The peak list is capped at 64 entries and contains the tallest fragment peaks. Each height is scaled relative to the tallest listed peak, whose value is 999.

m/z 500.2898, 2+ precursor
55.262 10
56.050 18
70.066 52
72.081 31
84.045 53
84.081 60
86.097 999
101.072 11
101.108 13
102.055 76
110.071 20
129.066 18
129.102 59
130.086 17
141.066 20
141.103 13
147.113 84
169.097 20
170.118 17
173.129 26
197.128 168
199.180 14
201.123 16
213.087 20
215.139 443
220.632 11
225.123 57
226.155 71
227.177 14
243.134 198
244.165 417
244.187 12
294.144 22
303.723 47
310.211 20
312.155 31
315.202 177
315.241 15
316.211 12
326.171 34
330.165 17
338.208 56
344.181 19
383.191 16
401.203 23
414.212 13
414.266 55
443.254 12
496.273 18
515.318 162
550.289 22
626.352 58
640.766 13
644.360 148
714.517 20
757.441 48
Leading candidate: ELLETVAPK, probability 99%
Elemental formula: C45H78N10O15
Error: +0.2 ppm
Matched intensity: 87%
Backbone bonds with an ion: 7 of 8
Measured neutral mass: 998.565 Da
Fragment annotation:
70.066	P immonium
72.081	V immonium
84.045	E-H2O immonium
84.081	K-NH3 immonium
86.097	L/I immonium
101.108	K immonium
102.055	a1
129.102	y1-H2O
130.086	y1-NH3
141.103	int AP-CO
147.113	y1
169.097	int AP
173.129	int TV-CO
199.180	int LL-CO
201.123	int TV
215.139	a2
225.123	b2-H2O
226.155	y2-H2O
227.177	int LL
243.134	b2
244.165	y2
312.155	int ETV-H2O
315.202	y3
326.171	int LET-H2O
330.165	int ETV
338.208	b3-H2O
344.181	int LET
401.203	int ETVA
414.266	y4
515.318	y5
626.352	y6-H2O
644.360	y6
757.441	y7

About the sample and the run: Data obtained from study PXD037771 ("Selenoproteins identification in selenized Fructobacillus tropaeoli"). The sample analysed here came from Fructobacillus tropaeoli. Proteins were cut into peptides with trypsin. Spectra were recorded on Q Exactive HF using HCD fragmentation.